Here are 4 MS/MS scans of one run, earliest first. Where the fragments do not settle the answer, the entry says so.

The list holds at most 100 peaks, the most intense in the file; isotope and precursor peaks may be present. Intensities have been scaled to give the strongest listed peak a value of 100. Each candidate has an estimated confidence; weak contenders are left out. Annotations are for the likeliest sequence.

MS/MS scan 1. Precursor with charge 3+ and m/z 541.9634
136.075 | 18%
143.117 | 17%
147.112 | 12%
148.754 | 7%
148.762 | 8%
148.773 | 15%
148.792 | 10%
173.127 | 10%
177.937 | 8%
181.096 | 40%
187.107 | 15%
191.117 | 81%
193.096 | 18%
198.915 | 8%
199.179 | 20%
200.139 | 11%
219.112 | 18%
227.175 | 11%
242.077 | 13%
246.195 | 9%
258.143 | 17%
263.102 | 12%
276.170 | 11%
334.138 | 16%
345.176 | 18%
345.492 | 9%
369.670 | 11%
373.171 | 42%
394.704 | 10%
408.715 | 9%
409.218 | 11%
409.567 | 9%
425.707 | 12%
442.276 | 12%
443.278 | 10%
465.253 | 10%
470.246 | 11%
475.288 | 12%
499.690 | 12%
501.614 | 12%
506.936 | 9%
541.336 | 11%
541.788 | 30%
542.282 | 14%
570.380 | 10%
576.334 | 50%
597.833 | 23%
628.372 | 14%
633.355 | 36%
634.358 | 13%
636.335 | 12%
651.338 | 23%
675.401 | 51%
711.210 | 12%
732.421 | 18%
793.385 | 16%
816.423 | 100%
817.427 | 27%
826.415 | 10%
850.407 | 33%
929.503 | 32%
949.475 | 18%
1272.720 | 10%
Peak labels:
| m/z | ion |
|---|---|
| 147.11 | y1 +K |
| 475.29 | y4 +TNL |
| 576.33 | y5 +T |
| 675.40 | y6 +V |
| 276.17 | b2 +FK |
| 850.41 | b7 |
| 425.71 | b7++ |
| 949.48 | b8 +V |
| 465.25 | y8-NH3++ |
| 373.17 | int TD[+57.0215]V |
Likeliest peptide: FKGPFTD[+57.0215]VVTTNLK (confidence 45%) / [+57.0215]-FKGPFTDVVTTNLK (confidence 25%)

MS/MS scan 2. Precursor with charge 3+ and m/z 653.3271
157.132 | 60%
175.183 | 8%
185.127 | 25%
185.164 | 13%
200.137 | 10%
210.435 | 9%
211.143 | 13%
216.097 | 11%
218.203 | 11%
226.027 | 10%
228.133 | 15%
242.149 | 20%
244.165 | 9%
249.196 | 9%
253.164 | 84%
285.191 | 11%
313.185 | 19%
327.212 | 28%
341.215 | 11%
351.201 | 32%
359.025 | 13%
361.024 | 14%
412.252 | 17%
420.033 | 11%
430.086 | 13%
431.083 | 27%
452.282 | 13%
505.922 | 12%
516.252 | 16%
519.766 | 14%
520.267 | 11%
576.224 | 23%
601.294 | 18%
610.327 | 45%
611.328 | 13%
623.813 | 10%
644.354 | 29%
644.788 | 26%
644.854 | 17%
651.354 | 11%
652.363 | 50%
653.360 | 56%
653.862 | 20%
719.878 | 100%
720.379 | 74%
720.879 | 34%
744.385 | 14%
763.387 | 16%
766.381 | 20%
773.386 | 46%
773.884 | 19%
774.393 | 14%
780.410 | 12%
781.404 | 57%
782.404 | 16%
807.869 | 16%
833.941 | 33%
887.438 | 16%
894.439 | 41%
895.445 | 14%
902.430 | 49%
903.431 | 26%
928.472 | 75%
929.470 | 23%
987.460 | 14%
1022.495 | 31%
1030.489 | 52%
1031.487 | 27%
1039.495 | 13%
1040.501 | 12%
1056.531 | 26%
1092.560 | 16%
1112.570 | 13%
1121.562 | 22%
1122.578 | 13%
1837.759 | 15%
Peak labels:
| m/z | ion |
|---|---|
| 351.20 | y3 +GFK |
| 781.40 | y7 |
| 928.47 | y8 +F |
| 1056.53 | y9 +Q |
| 327.21 | b2 +[+57.0215]-IR |
| 610.33 | b5 +PGE |
| 773.39 | b6 +Y |
| 902.43 | b7 +E |
| 1030.49 | b8 +Q |
| 763.39 | y7-H2O |
| 1039.50 | y9-NH3 |
| 519.77 | y9-H2O++ |
| 807.87 | y14-NH3++ |
| 576.22 | int PGEYE |
| 520.27 | y9-H2O++ isotope |
| 611.33 | b5 isotope |
| 774.39 | b6 isotope |
| 782.40 | y7 isotope |
| 903.43 | b7 isotope |
| 929.47 | y8 isotope |
| 1031.49 | b8 isotope |
| 1040.50 | y9-NH3 isotope |
Likeliest peptide: [+57.0215]-IRPGEYEQFESTIGFK (confidence 65%)

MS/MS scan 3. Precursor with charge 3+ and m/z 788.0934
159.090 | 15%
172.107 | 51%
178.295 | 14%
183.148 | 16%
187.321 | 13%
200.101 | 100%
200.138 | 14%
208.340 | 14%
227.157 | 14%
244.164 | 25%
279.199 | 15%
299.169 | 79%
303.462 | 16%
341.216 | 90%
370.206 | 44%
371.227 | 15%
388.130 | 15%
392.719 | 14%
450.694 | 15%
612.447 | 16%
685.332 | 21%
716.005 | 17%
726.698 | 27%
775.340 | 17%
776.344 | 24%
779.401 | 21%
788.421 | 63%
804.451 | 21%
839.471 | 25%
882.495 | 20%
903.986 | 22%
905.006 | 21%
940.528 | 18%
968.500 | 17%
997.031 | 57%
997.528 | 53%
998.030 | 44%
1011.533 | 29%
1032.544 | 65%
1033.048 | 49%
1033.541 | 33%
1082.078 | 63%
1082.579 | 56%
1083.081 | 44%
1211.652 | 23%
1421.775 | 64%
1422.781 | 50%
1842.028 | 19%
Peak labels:
| m/z | ion |
|---|---|
| 244.16 | y2 +PK |
| 341.22 | y3 +P |
| 882.50 | y8 |
| 1011.53 | y9 +E |
| 1211.65 | y11 +SI |
| 1421.78 | y13 +PL |
| 839.47 | y16++ +AGK |
| 903.99 | y17++ +E |
| 997.03 | y18++ +W |
| 1032.54 | y19++ +A |
| 1082.08 | y20++ +V |
| 200.10 | b2 +[+57.0215]-AA |
| 299.17 | b3 +V |
| 370.21 | b4 +A |
| 685.33 | b6 +WE |
| 172.11 | a2 |
| 159.09 | immonium W |
| 997.53 | y18++ isotope |
| 998.03 | y18++ 2nd isotope |
| 1033.05 | y19++ isotope |
| 1033.54 | y19++ 2nd isotope |
| 1082.58 | y20++ isotope |
| 1083.08 | y20++ 2nd isotope |
| 1422.78 | y13 isotope |
Likeliest peptide: [+57.0215]-AAVAWEAGKPLSIEEIEVAPPK (confidence 75%)

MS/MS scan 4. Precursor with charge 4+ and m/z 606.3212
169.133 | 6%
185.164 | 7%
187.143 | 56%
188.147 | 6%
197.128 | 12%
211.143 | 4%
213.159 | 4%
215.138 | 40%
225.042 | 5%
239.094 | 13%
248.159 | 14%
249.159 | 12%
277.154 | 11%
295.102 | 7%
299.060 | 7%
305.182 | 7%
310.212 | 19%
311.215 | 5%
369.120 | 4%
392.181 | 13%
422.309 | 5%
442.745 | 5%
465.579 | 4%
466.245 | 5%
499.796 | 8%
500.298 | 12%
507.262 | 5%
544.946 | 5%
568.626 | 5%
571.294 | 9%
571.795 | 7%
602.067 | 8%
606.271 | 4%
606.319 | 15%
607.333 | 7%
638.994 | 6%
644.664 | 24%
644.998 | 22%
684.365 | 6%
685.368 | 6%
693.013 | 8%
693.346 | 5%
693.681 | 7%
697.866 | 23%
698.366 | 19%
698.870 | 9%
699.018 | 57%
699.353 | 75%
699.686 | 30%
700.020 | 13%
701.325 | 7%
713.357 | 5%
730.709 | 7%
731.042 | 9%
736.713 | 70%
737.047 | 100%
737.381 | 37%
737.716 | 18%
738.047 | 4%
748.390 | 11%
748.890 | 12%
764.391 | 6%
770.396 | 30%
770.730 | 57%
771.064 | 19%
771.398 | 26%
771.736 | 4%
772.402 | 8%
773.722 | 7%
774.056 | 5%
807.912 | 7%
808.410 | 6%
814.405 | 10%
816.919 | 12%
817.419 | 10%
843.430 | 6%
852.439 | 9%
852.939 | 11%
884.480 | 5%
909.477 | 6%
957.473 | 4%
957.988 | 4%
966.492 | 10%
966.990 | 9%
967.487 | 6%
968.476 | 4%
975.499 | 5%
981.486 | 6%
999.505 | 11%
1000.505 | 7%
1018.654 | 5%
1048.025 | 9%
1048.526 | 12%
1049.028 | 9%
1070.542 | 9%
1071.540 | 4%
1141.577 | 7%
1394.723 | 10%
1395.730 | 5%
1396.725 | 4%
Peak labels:
| m/z | ion |
|---|---|
| 248.16 | y2 +TK |
| 684.37 | y5 +H[+57.0215]IE |
| 884.48 | y7 +LS |
| 442.75 | y7++ |
| 999.51 | y8 +D |
| 1070.54 | y9 +A |
| 1141.58 | y10 +A |
| 571.29 | y10++ |
| 1394.72 | y13 +PGV |
| 697.87 | y13++ |
| 465.58 | y13+++ |
| 748.39 | y14++ +T |
| 816.92 | y15++ +H |
| 544.95 | y15+++ |
| 852.44 | y16++ +A |
| 568.63 | y16+++ |
| 966.49 | y18++ +DI |
| 644.66 | y18+++ |
| 1048.03 | y19++ +Y |
| 699.02 | y19+++ |
| 736.71 | y20+++ +L |
| 770.40 | y21+++ +T |
| 215.14 | b2 +LT |
| 807.91 | y15-H2O++ |
| 843.43 | y16-H2O++ |
| 197.13 | b2-H2O |
| 310.21 | b3-H2O |
| 909.48 | b8-H2O |
| 957.99 | b18-H2O++ |
| 187.14 | a2 |
| 602.07 | precursor-NH3++++ |
| 606.32 | precursor++++ |
| 249.16 | int LY-CO |
| 277.15 | int LY |
| 392.18 | int LYD |
| 188.15 | a2 isotope |
| 311.22 | b3-H2O isotope |
| 571.80 | y10++ isotope |
| 645.00 | y18+++ isotope |
| 698.37 | y13++ isotope |
| 698.87 | y13++ 2nd isotope |
| 699.35 | y19+++ isotope |
| 699.69 | y19+++ 2nd isotope |
| 700.02 | y19+++ 3rd isotope |
| 737.05 | y20+++ isotope |
| 737.38 | y20+++ 2nd isotope |
| 737.72 | y20+++ 3rd isotope |
| 748.89 | y14++ isotope |
| 770.73 | y21+++ isotope |
| 771.06 | y21+++ 2nd isotope |
| 771.40 | y21+++ 3rd isotope |
| 808.41 | y15-H2O++ isotope |
| 817.42 | y15++ isotope |
| 852.94 | y16++ isotope |
| 966.99 | y18++ isotope |
| 967.49 | y18++ 2nd isotope |
| 1000.51 | y8 isotope |
| 1048.53 | y19++ isotope |
| 1049.03 | y19++ 2nd isotope |
| 1071.54 | y9 isotope |
| 1395.73 | y13 isotope |
| 1396.73 | y13 2nd isotope |
Likeliest peptide: LTLYDIAHTPGVAADLSH[+57.0215]IETK (confidence 55%) / LTLYDIAHTPGVAADLSHIE[+57.0215]TK (confidence 15%)

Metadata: Derived from Homo sapiens. The protease here was trypsin. Instrument and fragmentation method: Orbitrap Fusion Lumos, HCD.